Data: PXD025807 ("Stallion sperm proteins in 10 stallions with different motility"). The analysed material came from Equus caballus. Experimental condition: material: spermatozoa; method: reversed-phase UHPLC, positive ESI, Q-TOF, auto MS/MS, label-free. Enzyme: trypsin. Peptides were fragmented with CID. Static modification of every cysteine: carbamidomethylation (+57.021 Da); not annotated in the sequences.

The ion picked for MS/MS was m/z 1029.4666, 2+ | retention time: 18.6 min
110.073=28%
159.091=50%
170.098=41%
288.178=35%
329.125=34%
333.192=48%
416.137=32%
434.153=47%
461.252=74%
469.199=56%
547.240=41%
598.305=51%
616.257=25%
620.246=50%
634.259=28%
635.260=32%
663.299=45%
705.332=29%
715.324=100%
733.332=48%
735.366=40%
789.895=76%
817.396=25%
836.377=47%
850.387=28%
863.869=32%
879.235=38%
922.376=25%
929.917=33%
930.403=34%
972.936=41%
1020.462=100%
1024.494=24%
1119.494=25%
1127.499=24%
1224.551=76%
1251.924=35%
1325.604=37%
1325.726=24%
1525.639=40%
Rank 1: ISWCSVTPNYDHHGAWK
Assignment confidence: 0.99
Other contenders: n/a
Modified residues: only the fixed ones
Molecular formula: C93H128N26O26S
Precursor error: -1.3 ppm
Matched intensity: 55%
Bonds covered: 12 of 16
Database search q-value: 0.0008
Precursor neutral mass: 2056.919 Da
Peak identities: imm(H) (110.073); imm(W) (159.091); y2 (333.192); y4 (461.252); b4 (547.240); y5 (598.305); b5-H2O (616.257); b5 (634.259); y11++ (663.299); b6-H2O (715.324); b6 (733.332); y6 (735.366); y14++ (836.377); y7 (850.387); y16++ (972.936); prec-H2O++ (1020.462); y9 (1127.499); y10 (1224.551); y11 (1325.604)